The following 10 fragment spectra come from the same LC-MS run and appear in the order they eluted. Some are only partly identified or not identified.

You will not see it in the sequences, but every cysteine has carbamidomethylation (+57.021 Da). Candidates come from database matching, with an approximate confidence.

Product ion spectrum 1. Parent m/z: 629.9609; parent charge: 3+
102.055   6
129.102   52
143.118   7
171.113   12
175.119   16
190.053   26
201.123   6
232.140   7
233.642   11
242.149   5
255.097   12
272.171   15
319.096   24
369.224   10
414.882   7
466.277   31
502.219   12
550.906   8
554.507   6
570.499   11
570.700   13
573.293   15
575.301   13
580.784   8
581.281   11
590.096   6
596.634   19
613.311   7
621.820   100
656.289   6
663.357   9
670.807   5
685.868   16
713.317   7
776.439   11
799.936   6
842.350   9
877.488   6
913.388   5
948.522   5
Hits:
  ARGGCPGGEATLS[Phospho]QPPPR 90%
Elemental formula: C74H123N26O28PS
Mass error: +8.0 ppm
Backbone bonds with an ion: 9 of 17
Source protein: Transcription factor BTF3 (BTF3, P20290)
Explained peaks: 175.119: y1, 272.171: y2, 369.224: y3, 466.277: y4, 233.642: y4++, 502.219: b5, 656.289: b7, 713.317: b8, 842.350: b9, 913.388: b10, 663.357: y6-H3PO4, 776.439: y7-H3PO4, 877.488: y8-H3PO4, 948.522: y9-H3PO4, 102.055: E immonium

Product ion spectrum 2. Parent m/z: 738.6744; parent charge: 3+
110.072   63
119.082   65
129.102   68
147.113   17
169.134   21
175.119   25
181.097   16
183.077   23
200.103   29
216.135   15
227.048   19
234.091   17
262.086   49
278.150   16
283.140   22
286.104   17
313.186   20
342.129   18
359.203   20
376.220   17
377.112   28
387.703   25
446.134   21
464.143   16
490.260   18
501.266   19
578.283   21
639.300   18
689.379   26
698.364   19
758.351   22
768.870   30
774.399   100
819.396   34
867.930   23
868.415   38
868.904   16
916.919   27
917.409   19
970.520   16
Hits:
  TCDSITPSKSS[Phospho]PVPVSDTQK 70%
  TCDSITPSKS[Phospho]SPVPVSDTQK 20%
  TCDSITPS[Phospho]KSSPVPVSDTQK 10%
Source protein: Nucleolar protein 8 (NOL8, Q76FK4)
Explained peaks for the first candidate: 147.113: y1, 376.220: y3, 578.283: y5, 774.399: y7, 387.703: y7++, 970.520: y9, 768.870: y14++, 819.396: y15++, 262.086: b2, 377.112: b3, 464.143: b4, 129.102: y1-H2O, 446.134: b4-H2O, 234.091: a2, 313.186: int(PSK)

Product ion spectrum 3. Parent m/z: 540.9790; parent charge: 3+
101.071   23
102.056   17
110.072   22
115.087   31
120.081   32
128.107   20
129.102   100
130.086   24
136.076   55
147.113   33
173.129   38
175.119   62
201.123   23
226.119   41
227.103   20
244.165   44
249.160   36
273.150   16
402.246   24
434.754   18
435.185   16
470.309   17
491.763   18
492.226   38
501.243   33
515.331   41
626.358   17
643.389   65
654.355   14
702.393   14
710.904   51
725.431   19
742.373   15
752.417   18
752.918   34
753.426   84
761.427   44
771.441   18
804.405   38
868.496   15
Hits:
  VTLRPGEPQQLQVR 99%
Elemental formula: C70H121N23O21
Mass error: +2.7 ppm
Backbone bonds with an ion: 9 of 13
Source protein: Integrin beta-7 (ITGB7, P26010)
Explained peaks: 175.119: y1, 402.246: y3, 515.331: y4, 643.389: y5, 771.441: y6, 868.496: y7, 434.754: y7++, 710.904: y12++, 761.427: y13++, 201.123: b2, 470.309: b4, 753.426: b7, 626.358: y5-NH3, 702.393: y12-NH3++, 752.417: y13-H2O++, 752.918: y13-NH3++, 173.129: a2, 725.431: a7, 226.119: int(PQ), 227.103: int(EP), 101.071: Q immonium, 102.056: E immonium

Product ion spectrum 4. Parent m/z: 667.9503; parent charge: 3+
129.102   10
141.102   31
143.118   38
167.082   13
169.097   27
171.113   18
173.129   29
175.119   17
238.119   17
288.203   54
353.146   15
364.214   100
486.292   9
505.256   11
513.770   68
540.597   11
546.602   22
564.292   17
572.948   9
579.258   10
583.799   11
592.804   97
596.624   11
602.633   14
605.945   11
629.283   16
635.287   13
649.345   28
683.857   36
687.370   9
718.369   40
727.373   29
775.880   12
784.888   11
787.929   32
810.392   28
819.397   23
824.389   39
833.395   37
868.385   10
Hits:
  APS[Phospho]DSS[Phospho]LGTPSDGRPELR 95%
Elemental formula: C75H126N24O36P2
Mass error: +2.4 ppm
Backbone bonds with an ion: 8 of 17
Source protein: Cdc42-interacting protein 4 (TRIP10, Q15642)
Explained peaks: 175.119: y1, 288.203: y2, 364.214: y6++, 513.770: y9++, 564.292: y10++, 592.804: y11++, 649.345: y12++, 169.097: b2, 505.256: y9-NH3++, 583.799: y11-H2O++, 683.857: y13-H3PO4++, 727.373: y14-H3PO4++, 784.888: y15-H3PO4++, 868.385: y16-H3PO4++, 238.119: b3-H3PO4, 353.146: b4-H3PO4, 141.102: a2, 635.287: precursor-H3PO4+++, 143.118: int(LG-CO), 171.113: int(LG)

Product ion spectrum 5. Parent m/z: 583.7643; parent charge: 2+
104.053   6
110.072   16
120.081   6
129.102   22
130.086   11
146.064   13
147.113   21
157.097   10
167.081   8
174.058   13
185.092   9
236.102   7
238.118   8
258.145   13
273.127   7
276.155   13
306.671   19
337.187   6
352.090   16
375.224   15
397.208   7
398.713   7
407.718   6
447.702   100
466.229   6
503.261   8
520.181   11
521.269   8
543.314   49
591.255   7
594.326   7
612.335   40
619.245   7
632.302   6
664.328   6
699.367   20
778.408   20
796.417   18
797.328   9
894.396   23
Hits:
  [Acetyl]-MVPSS[Phospho]PAVEK 95%
Elemental formula: C47H80N11O19PS
Mass error: +4.3 ppm
Backbone bonds with an ion: 6 of 9
Source protein: Reduced folate transporter (SLC19A1, P41440)
Explained peaks: 147.113: y1, 276.155: y2, 375.224: y3, 543.314: y5, 894.396: y8, 447.702: y8++, 174.058: b1, 273.127: b2, 129.102: y1-H2O, 130.086: y1-NH3, 258.145: y2-H2O, 612.335: y6-H3PO4, 306.671: y6-H3PO4++, 699.367: y7-H3PO4, 796.417: y8-H3PO4, 398.713: y8-H3PO4++, 146.064: a1, 157.097: int(PS-CO), 167.081: int(PS-H2O), 185.092: int(PS), 352.090: int(PSS[Phospho]), 397.208: int(PAVE), 520.181: int(PSS[Phospho]PA), 619.245: int(PSS[Phospho]PAV), 104.053: M immonium

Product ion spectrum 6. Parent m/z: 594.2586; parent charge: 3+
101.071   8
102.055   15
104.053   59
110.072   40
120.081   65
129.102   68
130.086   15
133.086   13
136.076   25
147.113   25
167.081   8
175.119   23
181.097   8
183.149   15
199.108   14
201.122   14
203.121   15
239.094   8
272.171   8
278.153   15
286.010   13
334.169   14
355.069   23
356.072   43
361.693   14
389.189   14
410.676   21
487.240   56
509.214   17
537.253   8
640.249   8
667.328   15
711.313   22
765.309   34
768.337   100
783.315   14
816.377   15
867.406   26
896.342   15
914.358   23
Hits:
  NRS[Phospho]FPTMVGSSMQMK 99%
Elemental formula: C70H118N21O25PS3
Mass error: +1.8 ppm
Backbone bonds with an ion: 7 of 14
Source protein: Trafficking kinesin-binding protein 1 (TRAK1, Q9UPV9)
Explained peaks: 147.113: y1, 278.153: y2, 537.253: y4, 711.313: y6, 768.337: y7, 867.406: y8, 783.315: b6, 914.358: b7, 129.102: y1-H2O, 130.086: y1-NH3, 389.189: y3-NH3, 487.240: b4-H3PO4, 765.309: b6-H2O, 816.377: b7-H3PO4, 896.342: b7-H2O, 181.097: int(PT-H2O), 199.108: int(PT), 101.071: Q immonium, 104.053: M immonium, 120.081: F immonium

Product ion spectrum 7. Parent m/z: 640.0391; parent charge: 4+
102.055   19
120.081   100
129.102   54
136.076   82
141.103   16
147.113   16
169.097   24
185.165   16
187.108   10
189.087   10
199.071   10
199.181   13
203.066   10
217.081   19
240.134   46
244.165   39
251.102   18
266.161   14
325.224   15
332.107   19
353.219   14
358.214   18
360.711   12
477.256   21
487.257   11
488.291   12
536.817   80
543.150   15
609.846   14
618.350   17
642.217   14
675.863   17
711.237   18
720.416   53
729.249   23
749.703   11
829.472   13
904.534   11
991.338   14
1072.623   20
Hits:
  VPSY[Phospho]DSFDSEDYPAALPNHKPK 65%
  VPS[Phospho]YDSFDSEDYPAALPNHKPK 25%
Source protein: Protein C-ets-1 (ETS1, P14921)
Explained peaks for the first candidate: 147.113: y1, 244.165: y2, 720.416: y6, 360.711: y6++, 904.534: y8, 488.291: y9++, 1072.623: y10, 536.817: y10++, 358.214: y10+++, 618.350: y11++, 675.863: y12++, 642.217: b5, 729.249: b6, 991.338: b8, 129.102: y1-H2O, 711.237: b6-H2O, 141.103: int(PA-CO), 169.097: int(PA), 189.087: int(SE-CO), 199.071: int(SE-H2O), 203.066: int(DS), 217.081: int(SE), 240.134: int(PAA), 266.161: int(HK), 332.107: int(DSE), 353.219: int(PAAL), 477.256: int(PNHK), 543.150: int(PSY[Phospho]D), 102.055: E immonium, 120.081: F immonium, 136.076: Y immonium

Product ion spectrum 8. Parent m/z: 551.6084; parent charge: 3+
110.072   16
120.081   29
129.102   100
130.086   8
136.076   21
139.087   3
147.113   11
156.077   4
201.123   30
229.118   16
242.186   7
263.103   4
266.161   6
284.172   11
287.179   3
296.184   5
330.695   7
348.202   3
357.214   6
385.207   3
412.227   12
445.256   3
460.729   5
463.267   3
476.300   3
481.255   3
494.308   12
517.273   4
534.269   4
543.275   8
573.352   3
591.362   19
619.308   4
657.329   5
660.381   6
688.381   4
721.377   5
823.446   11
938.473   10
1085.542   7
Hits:
  LKDLFDYS[Phospho]PPLHK 99%
Elemental formula: C75H114N17O23P
Mass error: +1.4 ppm
Backbone bonds with an ion: 6 of 12
Source protein: Bcl-2-associated transcription factor 1 (BCLAF1, Q9NYF8)
Explained peaks: 147.113: y1, 284.172: y2, 494.308: y4, 591.362: y5, 296.184: y5++, 242.186: b2, 357.214: b3, 129.102: y1-H2O, 130.086: y1-NH3, 266.161: y2-H2O, 476.300: y4-H2O, 660.381: y6-H3PO4, 330.695: y6-H3PO4++, 823.446: y7-H3PO4, 412.227: y7-H3PO4++, 938.473: y8-H3PO4, 1085.542: y9-H3PO4, 543.275: y9-H3PO4++, 657.329: y11-H3PO4++, 721.377: y12-H3PO4++, 201.123: int(DL-CO), 229.118: int(DL), 263.103: int(FD), 348.202: int(PLH), 445.256: int(PPLH), 110.072: H immonium, 120.081: F immonium, 136.076: Y immonium

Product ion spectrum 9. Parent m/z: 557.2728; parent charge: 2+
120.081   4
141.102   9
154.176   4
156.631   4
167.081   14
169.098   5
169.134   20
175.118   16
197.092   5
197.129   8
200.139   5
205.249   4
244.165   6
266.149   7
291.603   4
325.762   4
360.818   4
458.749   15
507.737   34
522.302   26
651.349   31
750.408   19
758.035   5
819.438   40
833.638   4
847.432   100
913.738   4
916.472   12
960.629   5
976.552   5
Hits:
  VPS[Phospho]VESLFR 99%
Elemental formula: C47H77N12O17P
Mass error: +3.9 ppm
Backbone bonds with an ion: 6 of 8
Source protein: Golgin subfamily A member 4 (GOLGA4, Q13439)
Explained peaks: 175.118: y1, 522.302: y4, 651.349: y5, 750.408: y6, 507.737: y8++, 197.129: b2, 819.438: y7-H3PO4, 458.749: y8-H3PO4++, 266.149: b3-H3PO4, 169.134: a2, 120.081: F immonium

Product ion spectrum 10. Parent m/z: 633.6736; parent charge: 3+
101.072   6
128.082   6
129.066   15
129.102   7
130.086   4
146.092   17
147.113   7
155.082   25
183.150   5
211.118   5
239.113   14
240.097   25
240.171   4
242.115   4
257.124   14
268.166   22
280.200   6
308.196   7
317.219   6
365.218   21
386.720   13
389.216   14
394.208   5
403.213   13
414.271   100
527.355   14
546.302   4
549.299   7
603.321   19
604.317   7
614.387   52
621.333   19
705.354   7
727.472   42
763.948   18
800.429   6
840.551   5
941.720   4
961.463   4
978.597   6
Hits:
  QQPPLGPS[Phospho]SSLLSLPGLK 40%
  QQPPLGPSS[Phospho]SLLSLPGLK 35%
  QQPPLGPSSS[Phospho]LLSLPGLK 20%
Source protein: TBC1 domain family member 10B (TBC1D10B, Q4KMP7)
Explained peaks for the first candidate: 147.113: y1, 317.219: y3, 414.271: y4, 527.355: y5, 614.387: y6, 727.472: y7, 840.551: y8, 257.124: b2, 621.333: b6, 129.102: y1-H2O, 130.086: y1-NH3, 239.113: b2-H2O, 240.097: b2-NH3, 546.302: b5-H2O, 603.321: b6-H2O, 101.072: a1, 155.082: int(GP), 268.166: int(PLG), 308.196: int(PPL), 365.218: int(PPLG)

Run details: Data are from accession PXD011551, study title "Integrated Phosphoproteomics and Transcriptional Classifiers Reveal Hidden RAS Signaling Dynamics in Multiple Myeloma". Sample organism: Homo sapiens. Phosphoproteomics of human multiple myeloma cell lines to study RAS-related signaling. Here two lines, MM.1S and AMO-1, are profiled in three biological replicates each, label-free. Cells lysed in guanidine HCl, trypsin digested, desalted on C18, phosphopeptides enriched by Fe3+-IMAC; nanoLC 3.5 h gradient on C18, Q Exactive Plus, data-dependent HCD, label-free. The sample: health: multiple myeloma; strain: MM.1S; extract: phosphopeptide enrichment (Fe3+-IMAC). Protease used: trypsin. The mass spectrometer used was Q Exactive Plus, with HCD as the fragmentation method.